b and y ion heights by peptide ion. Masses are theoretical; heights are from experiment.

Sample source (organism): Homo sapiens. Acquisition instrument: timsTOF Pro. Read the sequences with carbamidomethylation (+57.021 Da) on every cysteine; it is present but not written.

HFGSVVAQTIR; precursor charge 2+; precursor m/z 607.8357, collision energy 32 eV
285.135:1000 "b2"
517.309:690 "y4"
528.257:774 "b5"
588.346:296 "y5"
627.325:268 "b6"
687.415:817 "y6"
698.362:718 "b7"
786.483:591 "y7"
873.515:676 "y8"
930.537:549 "y9"
1077.605:268 "y10"

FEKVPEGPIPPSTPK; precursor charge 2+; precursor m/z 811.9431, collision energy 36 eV
277.118:547 "b2"
405.213:1000 "b3"
504.282:1000 "b4"
626.351:170 "y6"
997.535:377 "b9"
1119.604:792 "y11"
1218.673:490 "y12"

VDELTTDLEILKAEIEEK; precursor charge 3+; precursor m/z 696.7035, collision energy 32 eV
215.103:465 "b2"
344.145:1000 "b3"
405.198:277 "y3"
423.732:475 "y7++"
457.229:337 "b4"
518.282:89 "y4"
601.337:218 "y10++"
647.325:802 "y5"
657.879:228 "y11++"
718.362:525 "y6"
765.917:208 "y13++"
816.441:772 "y14++"
842.456:456 "b15++"
846.457:307 "y7"
872.983:456 "y15++"
937.504:594 "y16++"
995.017:555 "y17++"
1072.625:307 "y9"
1201.667:238 "y10"
1314.751:356 "y11"
1631.874:109 "y14"

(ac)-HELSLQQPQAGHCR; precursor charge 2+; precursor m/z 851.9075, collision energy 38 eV
472.209:931 "y3"
600.267:1000 "y5"
728.326:681 "y6"
975.489:625 "b8"
1081.496:972 "y9"
1103.548:389 "b9"

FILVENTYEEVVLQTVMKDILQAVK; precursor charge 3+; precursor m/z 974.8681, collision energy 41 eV
261.160:281 "b2"
317.218:316 "y3"
374.244:956 "b3"
473.312:675 "b4"
558.361:333 "y5"
602.355:79 "b5"
671.445:404 "y6"
716.398:360 "b6"
786.472:421 "y7"
793.471:184 "y14++"
817.445:254 "b7"
907.526:360 "y16++"
914.567:316 "y8"
972.048:491 "y17++"
1045.607:298 "y9"
1053.579:605 "y18++"
1104.103:430 "y19++"
1144.676:430 "y10"
1161.125:597 "y20++"
1225.646:526 "y21++"
1245.724:184 "y11"
1275.180:1000 "y22++"
1331.722:509 "y23++"
1373.782:412 "y12"
1388.746:324 "b24++"
1486.866:202 "y13"
1585.935:211 "y14"

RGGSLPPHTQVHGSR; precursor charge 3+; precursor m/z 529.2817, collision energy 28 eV
358.183:350 "b4"
392.707:350 "y7++"
401.720:561 "b8++"
456.231:496 "y4"
461.236:488 "y8++"
471.267:1000 "b5"
516.273:488 "b10++"
555.300:521 "y5"
558.289:488 "y10++"
565.807:976 "b11++"
568.320:309 "b6"
658.347:236 "y12++"
683.358:732 "y6"
784.406:471 "y7"
802.432:81 "b8"
903.480:358 "b9"
921.465:423 "y8"
1018.518:415 "y9"
1031.538:73 "b10"
1130.607:260 "b11"

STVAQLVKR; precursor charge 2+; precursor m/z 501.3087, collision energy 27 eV
288.155:206 "b3"
303.214:124 "y2"
359.193:253 "b4"
402.282:624 "y3"
487.251:294 "b5"
515.366:371 "y4"
600.335:153 "b6"
643.425:235 "y5"
714.462:1000 "y6"
813.531:276 "y7"